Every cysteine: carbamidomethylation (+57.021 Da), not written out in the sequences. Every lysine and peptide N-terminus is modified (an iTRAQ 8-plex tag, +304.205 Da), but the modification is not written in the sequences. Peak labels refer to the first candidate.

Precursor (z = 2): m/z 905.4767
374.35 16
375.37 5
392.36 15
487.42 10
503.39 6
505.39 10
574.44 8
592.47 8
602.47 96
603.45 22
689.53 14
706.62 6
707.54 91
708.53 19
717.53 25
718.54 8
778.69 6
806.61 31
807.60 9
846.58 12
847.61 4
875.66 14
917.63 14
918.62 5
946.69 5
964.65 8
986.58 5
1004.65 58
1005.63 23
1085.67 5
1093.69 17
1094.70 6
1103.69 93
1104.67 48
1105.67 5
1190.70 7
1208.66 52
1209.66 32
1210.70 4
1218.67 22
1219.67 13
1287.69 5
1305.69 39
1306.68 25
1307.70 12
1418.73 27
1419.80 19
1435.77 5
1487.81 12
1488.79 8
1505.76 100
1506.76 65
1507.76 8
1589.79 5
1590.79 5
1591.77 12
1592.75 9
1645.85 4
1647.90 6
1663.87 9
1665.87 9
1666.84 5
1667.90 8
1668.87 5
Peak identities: y3 = 375.37, y4 = 503.39, y5 = 602.47, y6 = 717.53, y7 = 846.58, y8 = 917.63, y9 = 1004.65, y10 = 1103.69, y11 = 1218.67, y12 = 1305.69, y13 = 1418.73, b1 = 392.36, b2 = 505.39, b3 = 592.47, b4 = 707.54, b5 = 806.61, b7 = 964.65, b8 = 1093.69, b9 = 1208.66, b11 = 1435.77, y9-H2O = 986.58, y10-H2O = 1085.67, y12-H2O = 1287.69, b2-H2O = 487.42, b3-H2O = 574.44, b4-H2O = 689.53, b6-H2O = 875.66, b7-H2O = 946.69, b9-H2O = 1190.70, a5 = 778.69, y5+i = 603.45, b4+i = 708.53, y6+i = 718.54, b5+i = 807.60, y7+i = 847.61, y8+i = 918.62, y9+i = 1005.63, b8+i = 1094.70, y10+i = 1104.67, b9+i = 1209.66, y11+i = 1219.67, y12+i = 1306.68, y13+i = 1419.80
Ranked matches: {"SLSDVSAEDVQSLR": 0.99}
Mods: only the fixed ones
Calculated mass: 1808.9423 Da
Precursor mass error: -1.9 ppm
Bonds covered: 11 of 13
Measured neutral mass: 1808.939 Da
Order not shown by the fragments: S12-R14

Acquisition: Sample from Rattus rattus. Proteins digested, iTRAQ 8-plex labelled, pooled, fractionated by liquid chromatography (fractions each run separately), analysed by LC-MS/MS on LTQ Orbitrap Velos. Experimental condition: material: INS-1E insulinoma cells; strain: INS-1E. The digesting enzyme was trypsin. Which instrument and fragmentation? LTQ Orbitrap Velos and CID. Low-resolution MS/MS; allow 0.5 m/z on fragment masses.